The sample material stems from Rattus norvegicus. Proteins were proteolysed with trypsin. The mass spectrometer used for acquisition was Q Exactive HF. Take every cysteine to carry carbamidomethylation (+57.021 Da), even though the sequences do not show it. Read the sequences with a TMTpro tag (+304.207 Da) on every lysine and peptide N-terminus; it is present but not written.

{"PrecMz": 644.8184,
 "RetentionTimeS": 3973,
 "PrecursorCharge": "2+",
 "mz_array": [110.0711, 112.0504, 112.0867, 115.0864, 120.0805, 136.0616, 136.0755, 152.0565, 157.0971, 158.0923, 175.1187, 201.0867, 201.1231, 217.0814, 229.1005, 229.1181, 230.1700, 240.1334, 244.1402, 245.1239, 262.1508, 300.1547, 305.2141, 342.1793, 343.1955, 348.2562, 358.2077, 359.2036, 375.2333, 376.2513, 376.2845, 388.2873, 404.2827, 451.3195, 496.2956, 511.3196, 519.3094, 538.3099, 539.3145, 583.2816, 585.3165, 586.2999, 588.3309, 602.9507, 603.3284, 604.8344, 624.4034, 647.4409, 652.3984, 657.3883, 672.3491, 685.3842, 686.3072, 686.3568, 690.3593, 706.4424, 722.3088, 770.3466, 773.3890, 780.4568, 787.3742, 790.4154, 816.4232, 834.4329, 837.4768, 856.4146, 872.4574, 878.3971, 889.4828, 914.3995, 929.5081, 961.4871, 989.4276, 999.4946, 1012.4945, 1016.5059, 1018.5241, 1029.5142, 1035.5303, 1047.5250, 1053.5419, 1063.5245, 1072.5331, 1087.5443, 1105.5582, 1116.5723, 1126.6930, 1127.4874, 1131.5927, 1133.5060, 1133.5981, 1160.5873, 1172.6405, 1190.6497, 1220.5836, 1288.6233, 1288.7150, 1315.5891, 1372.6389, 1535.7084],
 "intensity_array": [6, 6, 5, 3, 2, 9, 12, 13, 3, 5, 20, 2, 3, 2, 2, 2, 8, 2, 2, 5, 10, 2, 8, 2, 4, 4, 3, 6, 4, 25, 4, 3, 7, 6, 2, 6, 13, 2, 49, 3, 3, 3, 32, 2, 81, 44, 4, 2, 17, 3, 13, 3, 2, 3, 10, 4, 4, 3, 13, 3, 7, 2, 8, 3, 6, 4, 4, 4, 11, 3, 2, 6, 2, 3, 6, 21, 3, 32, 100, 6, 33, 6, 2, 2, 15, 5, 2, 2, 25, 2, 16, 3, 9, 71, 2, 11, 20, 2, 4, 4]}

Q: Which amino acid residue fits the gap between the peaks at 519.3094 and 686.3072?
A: Here the gap is 166.9978, a match for serine (S) with phosphorylation with its residue mass of 166.9984.

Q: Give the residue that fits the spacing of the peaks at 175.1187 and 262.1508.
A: Observed 87.0321, residue mass 87.0320, matched to serine (S).

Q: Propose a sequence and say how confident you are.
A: VDS(+79.97)PMLSR, firm

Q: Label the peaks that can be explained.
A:
  175.1187 y(1)
  262.1508 y(2)
  375.2333 y(3)
  603.3284 y(5)
  404.2827 b(1)
  519.3094 b(2)
  686.3072 b(3)
  914.3995 b(5)
  158.0923 y(1)-NH3
  244.1402 y(2)-H2O
  245.1239 y(2)-NH3
  358.2077 y(3)-NH3
  585.3165 y(5)-H2O
  586.2999 y(5)-NH3
  672.3491 y(6)-H3PO4
  787.3742 y(7)-H3PO4
  588.3309 b(3)-H3PO4
  685.3842 b(4)-H3PO4
  816.4232 b(5)-H3PO4
  929.5081 b(6)-H3PO4
  376.2845 a(1)
  1288.6233 parent
  112.0867 Imm-R-NH3
  305.2141 intact tag

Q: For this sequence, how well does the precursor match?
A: That is an error of +0.3 ppm, since the calculated m/z is 644.8182.

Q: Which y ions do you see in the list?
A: y1, y2, y3 and y5.

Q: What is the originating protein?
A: Serine/threonine-protein kinase BRSK1 (Brsk1, B2DD29), residues 382 to 389; the same sequence is also encoded elsewhere (other genes: 1).

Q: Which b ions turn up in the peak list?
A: b1, b2, b3 and b5.